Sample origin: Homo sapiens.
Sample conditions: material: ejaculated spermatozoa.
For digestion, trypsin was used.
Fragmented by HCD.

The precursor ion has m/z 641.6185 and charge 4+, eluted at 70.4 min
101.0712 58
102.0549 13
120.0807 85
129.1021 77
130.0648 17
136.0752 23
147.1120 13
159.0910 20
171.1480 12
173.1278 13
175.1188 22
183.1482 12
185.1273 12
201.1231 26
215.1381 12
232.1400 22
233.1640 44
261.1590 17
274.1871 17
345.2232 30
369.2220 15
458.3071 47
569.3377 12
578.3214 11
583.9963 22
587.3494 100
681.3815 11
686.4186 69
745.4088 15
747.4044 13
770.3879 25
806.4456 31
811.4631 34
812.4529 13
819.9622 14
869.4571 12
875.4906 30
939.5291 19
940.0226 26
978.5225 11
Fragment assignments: 175.1188 = y1+; 232.1400 = y2+; 345.2232 = y3+; 458.3071 = y4+; 587.3494 = y5+; 686.4186 = y6+; 261.1590 = b2+; 811.4631 = b13++; 875.4906 = b14++; 583.9963 = b14+++; 939.5291 = b15++; 569.3377 = y5-H2O+; 233.1640 = a2+; 101.0712 = Imm-Q; 102.0549 = Imm-E; 120.0807 = Imm-F; 940.0226 = b15++ isotope
Rank 1: LFKAKNLIERFFNQQVEILGR
ID confidence: 90%
Modifications: none | Theoretical neutral mass: 2562.4435 Da | Error: +0.6 ppm | Explained intensity: 60% | Cleavages seen: 9 of 20 | Protein match: Zona pellucida-binding protein 1 (ZPBP, Q9BS86) | Location: 259-279 | Species: Homo sapiens | Precursor neutral mass: 2562.445 Da